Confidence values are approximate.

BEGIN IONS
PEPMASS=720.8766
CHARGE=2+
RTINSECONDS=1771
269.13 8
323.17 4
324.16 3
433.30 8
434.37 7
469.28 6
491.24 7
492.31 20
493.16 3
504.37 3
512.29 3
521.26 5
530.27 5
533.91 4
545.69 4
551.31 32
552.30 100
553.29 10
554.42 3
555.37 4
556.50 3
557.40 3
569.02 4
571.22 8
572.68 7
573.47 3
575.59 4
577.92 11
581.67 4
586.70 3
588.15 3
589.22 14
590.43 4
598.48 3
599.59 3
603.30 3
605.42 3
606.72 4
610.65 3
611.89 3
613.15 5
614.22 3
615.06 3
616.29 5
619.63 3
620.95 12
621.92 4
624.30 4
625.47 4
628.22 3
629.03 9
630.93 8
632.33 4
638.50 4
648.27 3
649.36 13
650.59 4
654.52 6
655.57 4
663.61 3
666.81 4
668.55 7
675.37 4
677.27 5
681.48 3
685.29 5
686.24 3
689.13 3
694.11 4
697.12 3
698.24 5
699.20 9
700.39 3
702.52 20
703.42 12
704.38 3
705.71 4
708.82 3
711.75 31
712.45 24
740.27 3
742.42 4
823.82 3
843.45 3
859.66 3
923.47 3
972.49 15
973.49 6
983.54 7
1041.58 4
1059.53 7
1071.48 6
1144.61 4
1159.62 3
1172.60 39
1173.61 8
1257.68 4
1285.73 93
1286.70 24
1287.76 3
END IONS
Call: SLGAEQRTESIIH (0.99)
Calculated mass: 1439.7369 Da
Intensity explained: 38%
Bond coverage: 8 of 12
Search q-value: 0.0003
Protein match: Pigment epithelium-derived factor (SERPINF1, P36955)
Observed mass: 1439.739 Da
Cleavage: one end was not made by the enzyme
Peaks accounted for:
* 269.13 = y2
* 469.28 = y4
* 492.31 = y8^2+
* 577.92 = b11-18^2+
* 598.48 = y5
* 620.95 = y11^2+
* 699.20 = y6
* 700.39 = y6 13C
* 711.75 = precursor-18^2+
* 742.42 = b7
* 843.45 = b8
* 972.49 = b9
* 973.49 = b9 13C
* 983.54 = y8
* 1041.58 = b10-18
* 1059.53 = b10
* 1144.61 = a11
* 1172.60 = b11
* 1173.61 = b11 13C
* 1285.73 = b12
* 1286.70 = b12 13C

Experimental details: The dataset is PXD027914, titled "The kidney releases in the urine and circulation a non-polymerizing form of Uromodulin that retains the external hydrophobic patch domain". The sample was prepared from Homo sapiens. Conditions of this sample: method: Orbitrap Fusion Lumos, chymotrypsin digest, CID. The peptides result from digestion with chymotrypsin. The technique used to fragment the peptides was CID. Fragment m/z values are accurate only to about 0.5.